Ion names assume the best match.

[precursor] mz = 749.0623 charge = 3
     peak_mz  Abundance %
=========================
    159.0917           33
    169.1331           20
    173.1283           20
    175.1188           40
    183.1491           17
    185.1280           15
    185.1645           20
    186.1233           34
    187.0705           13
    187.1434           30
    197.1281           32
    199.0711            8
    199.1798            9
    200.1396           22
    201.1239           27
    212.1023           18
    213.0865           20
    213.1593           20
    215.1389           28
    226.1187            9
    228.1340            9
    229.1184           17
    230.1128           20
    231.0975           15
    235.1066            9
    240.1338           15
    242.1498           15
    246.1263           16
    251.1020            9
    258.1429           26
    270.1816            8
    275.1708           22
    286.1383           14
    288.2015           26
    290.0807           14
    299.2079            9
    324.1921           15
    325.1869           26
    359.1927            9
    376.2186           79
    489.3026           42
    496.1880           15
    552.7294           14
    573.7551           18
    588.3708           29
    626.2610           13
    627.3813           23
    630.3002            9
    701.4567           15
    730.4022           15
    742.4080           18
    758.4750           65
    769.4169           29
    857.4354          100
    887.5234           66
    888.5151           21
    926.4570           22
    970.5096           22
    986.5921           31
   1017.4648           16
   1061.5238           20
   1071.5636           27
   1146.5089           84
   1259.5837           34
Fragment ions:
275.1708,y2
376.2186,y3
489.3026,y4
588.3708,y5
701.4567,y6
758.4750,y7
887.5234,y8
986.5921,y9
186.1233,b1
299.2079,b2
627.3813,b6
742.4080,b7
857.4354,b8
1017.4648,b9
1146.5089,b10
573.7551,b10 2+
1259.5837,b11
630.3002,b11 2+
258.1429,y2-NH3
359.1927,y3-NH3
185.1645,internal LV-CO
187.0705,internal EG
187.1434,internal TI-CO
197.1281,internal TI-H2O
201.1239,internal ID-CO
212.1023,internal TQ-H2O
213.1593,internal LV
215.1389,internal TI
228.1340,internal LGG
229.1184,internal ID
230.1128,internal TQ
270.1816,internal GLV
286.1383,internal VEG
290.0807,internal C[Carbamidomethyl]E
Best hit: [Carbamidomethyl]-KLGGTIDDC[Carbamidomethyl]ELVEGLVLTQK
Estimated probability: 45%
Alternatives: K[Carbamidomethyl]LGGTIDDC[Carbamidomethyl]ELVEGLVLTQK, 40%
Same sequence; the site is what is uncertain.
Organism: Homo sapiens; Precursor neutral mass: 2244.165 Da

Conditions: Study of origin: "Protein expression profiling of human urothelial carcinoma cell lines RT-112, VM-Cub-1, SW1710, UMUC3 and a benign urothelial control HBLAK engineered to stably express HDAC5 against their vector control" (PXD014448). The sample analysed here came from Homo sapiens. Cells lysed in urea/thiourea/CHAPS buffer, proteins stacked in acrylamide gel, in-gel trypsin digestion; label-free LC-MS on Ultimate 3000 RSLC with 2 h gradient and Q Exactive Plus, data-dependent top10; MaxQuant LFQ. Experimental condition: strain: UM-UC-3; material: cultured cells; genotype: empty vector control; health: urothelial carcinoma; medium: DMEM GlutaMAX with 10% fetal calf serum. Proteolysis: trypsin. The fragmentation method was HCD.